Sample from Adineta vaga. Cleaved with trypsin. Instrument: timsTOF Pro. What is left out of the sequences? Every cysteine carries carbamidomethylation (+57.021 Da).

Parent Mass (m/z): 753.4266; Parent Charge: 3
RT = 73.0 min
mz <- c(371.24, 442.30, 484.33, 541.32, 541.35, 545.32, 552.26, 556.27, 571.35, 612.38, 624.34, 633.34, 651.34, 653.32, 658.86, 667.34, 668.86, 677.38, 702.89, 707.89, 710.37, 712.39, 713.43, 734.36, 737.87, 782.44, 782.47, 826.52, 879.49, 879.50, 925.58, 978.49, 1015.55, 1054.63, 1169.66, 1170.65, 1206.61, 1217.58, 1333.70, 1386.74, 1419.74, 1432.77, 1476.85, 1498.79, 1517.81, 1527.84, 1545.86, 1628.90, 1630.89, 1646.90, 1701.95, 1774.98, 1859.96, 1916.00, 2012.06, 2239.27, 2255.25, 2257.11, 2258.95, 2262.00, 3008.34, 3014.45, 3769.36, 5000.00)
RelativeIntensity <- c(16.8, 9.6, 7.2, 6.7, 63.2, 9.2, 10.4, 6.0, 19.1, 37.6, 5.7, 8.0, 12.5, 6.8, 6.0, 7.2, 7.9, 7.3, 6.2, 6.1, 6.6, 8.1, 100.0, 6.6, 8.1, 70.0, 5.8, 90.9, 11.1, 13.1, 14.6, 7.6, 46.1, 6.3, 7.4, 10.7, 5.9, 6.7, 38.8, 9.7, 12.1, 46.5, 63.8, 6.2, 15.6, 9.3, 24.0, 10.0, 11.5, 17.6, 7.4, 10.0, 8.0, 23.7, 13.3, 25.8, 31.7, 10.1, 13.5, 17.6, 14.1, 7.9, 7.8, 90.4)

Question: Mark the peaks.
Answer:
371.24 y3+
484.33 y4+
541.35 y5+
612.38 y6+
713.43 y7+
826.52 y8+
925.58 y9+
1054.63 y10+
1169.66 y11+
1476.85 y14+
442.30 b4+
571.35 b5+
782.44 b7+
879.49 b8+
545.32 b10++
1333.70 b12+
1432.77 b13+
1545.86 b14+
1646.90 b15+
1774.98 b17+
707.89 b13-H2O++
1527.84 b14-H2O+
1628.90 b15-H2O+
651.34 internal PPIDEV
1170.65 y11+ 13C

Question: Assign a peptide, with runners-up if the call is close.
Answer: LLSKEPNPPIDEVITAGIVPR [confident]

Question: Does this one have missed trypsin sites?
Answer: Cleavage was missed after K4, for a total of 1.